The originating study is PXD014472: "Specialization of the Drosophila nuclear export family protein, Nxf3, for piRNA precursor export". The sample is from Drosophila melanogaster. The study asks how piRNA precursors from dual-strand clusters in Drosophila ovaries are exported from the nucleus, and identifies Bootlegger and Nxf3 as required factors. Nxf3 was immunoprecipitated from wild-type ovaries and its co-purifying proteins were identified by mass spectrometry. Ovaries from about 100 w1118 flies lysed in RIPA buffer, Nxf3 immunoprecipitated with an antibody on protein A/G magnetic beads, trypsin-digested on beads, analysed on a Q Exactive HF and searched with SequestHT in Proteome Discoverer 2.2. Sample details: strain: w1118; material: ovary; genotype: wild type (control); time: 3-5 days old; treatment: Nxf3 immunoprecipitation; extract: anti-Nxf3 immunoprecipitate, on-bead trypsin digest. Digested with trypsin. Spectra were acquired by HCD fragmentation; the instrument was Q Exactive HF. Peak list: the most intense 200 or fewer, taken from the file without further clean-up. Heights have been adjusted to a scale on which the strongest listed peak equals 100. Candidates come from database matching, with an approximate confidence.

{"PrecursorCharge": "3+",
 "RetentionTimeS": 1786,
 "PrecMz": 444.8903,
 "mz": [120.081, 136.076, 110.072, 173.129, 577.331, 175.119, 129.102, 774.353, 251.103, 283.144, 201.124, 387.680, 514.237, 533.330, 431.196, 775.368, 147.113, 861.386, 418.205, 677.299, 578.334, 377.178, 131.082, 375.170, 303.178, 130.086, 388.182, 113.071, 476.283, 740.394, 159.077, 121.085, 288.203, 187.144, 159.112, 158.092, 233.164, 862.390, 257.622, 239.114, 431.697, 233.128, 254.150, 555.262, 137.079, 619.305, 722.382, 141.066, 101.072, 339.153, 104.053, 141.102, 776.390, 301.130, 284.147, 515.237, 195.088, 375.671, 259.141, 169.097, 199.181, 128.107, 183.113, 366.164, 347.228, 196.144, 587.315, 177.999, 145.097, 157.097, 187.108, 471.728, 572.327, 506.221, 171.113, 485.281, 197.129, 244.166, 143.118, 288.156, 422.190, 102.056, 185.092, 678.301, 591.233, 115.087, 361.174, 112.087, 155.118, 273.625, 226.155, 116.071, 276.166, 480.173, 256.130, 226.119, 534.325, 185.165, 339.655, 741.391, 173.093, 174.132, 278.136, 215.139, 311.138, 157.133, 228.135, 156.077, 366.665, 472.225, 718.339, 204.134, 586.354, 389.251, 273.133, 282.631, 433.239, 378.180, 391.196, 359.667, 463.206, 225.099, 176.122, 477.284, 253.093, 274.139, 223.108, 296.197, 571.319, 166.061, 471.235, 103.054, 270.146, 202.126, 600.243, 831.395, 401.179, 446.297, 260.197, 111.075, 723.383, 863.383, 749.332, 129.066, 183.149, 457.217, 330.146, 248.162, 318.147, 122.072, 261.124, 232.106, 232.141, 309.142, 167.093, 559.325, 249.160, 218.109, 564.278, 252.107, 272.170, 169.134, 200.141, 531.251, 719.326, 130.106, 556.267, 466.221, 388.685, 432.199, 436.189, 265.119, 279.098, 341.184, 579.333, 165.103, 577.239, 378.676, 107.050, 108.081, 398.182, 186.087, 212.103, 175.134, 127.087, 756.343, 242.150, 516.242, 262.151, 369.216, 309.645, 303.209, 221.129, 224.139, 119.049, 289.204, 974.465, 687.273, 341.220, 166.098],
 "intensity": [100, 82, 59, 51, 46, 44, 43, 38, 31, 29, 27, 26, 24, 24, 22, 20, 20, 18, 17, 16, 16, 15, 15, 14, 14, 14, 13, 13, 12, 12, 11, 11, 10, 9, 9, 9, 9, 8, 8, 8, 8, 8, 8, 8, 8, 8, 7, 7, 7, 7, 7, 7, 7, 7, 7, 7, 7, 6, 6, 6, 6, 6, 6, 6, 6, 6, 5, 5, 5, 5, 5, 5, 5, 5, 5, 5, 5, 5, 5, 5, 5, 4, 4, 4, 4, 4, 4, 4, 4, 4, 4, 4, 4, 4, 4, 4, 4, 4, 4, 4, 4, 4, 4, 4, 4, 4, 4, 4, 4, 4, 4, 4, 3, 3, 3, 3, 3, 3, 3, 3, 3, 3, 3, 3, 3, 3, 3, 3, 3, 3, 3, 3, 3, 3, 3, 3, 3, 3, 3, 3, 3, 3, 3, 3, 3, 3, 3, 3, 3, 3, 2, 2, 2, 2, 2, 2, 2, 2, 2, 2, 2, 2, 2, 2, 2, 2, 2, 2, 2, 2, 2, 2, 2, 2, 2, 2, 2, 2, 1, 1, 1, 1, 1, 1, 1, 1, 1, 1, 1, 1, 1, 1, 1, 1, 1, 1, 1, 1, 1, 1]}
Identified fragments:
* 175.119 = y1 +R
* 377.178 = y3 +SD
* 514.237 = y4 +H
* 257.622 = y4++
* 677.299 = y5 +Y
* 339.153 = y5++
* 774.353 = y6 +P
* 387.680 = y6++
* 861.386 = y7 +S
* 431.196 = y7++
* 974.465 = y8 +L
* 531.251 = y9++ +S
* 159.077 = b2 +GT
* 158.092 = y1-NH3
* 330.146 = y5-H2O++
* 756.343 = y6-H2O
* 378.676 = y6-H2O++
* 422.190 = y7-H2O++
* 141.066 = b2-H2O
* 254.150 = b3-H2O
* 341.184 = b4-H2O
* 131.082 = a2
* 244.166 = a3
* 270.146 = SLS-H2O internal
* 288.156 = SLS internal
* 398.182 = PYH internal
* 600.243 = PYHSD internal
* 110.072 = immonium H
* 112.087 = immonium R-NH3
* 136.076 = immonium Y
* 111.075 = immonium H isotope
* 137.079 = immonium Y isotope
* 176.122 = y1 isotope
* 339.655 = y5++ isotope
* 378.180 = y3 isotope
* 388.182 = y6++ isotope
* 388.685 = y6++ 2nd isotope
* 431.697 = y7++ isotope
* 432.199 = y7++ 2nd isotope
* 515.237 = y4 isotope
* 516.242 = y4 2nd isotope
* 678.301 = y5 isotope
* 862.390 = y7 isotope
Peptide matches: {"GTLSLSPYHSDR": "99%"}
Monoisotopic mass: 1331.6470 Da; Precursor mass error: +1.6 ppm; Bonds covered: 9 of 11; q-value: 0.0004; Source protein: 26S proteasome non-ATPase regulatory subunit 2 (Rpn1, Q9VW54); Species: Drosophila melanogaster; Measured neutral mass: 1331.649 Da; Order not shown by the fragments: G1-T2, S10-D11